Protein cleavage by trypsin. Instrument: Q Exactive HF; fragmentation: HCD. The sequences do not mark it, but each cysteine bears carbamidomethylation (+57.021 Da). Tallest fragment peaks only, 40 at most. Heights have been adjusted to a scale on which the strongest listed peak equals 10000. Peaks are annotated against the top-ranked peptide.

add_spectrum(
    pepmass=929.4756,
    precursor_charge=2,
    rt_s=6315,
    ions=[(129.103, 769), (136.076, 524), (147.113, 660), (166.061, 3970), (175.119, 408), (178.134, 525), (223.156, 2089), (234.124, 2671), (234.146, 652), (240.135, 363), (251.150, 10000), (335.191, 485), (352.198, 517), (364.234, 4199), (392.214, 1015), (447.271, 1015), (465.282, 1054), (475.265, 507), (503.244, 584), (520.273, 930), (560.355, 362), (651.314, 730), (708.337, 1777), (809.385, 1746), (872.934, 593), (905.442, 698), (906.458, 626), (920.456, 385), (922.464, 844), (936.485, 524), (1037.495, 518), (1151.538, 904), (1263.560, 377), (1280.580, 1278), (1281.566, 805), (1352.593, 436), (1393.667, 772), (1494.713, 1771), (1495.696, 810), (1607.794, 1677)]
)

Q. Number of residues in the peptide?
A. 17 residues.

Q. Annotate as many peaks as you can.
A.
| m/z | ion |
|---|---|
| 129.103 | y1-H2O |
| 147.113 | y1 |
| 223.156 | a2 |
| 234.146 | y2 |
| 251.150 | b2 |
| 335.191 | y3 |
| 352.198 | internal HLT |
| 364.234 | b3 |
| 392.214 | y4 |
| 447.271 | b4-H2O |
| 465.282 | b4 |
| 503.244 | y5-NH3 |
| 520.273 | y5 |
| 560.355 | b5-H2O |
| 651.314 | y6 |
| 708.337 | y7 |
| 809.385 | y8 |
| 872.934 | y16++ |
| 905.442 | y9-NH3 |
| 922.464 | y9 |
| 936.485 | b8 |
| 1037.495 | y10 |
| 1151.538 | y11 |
| 1263.560 | y12-NH3 |
| 1280.580 | y12 |
| 1393.667 | y13 |
| 1494.713 | y14 |
| 1607.794 | y15 |

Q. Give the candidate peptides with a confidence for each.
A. IHLTLENDITGMQGTSK
Match confidence: 99%

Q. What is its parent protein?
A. V-type proton ATPase subunit S1 (vha-19, Q9TYW1, Caenorhabditis elegans), residues 259 to 275.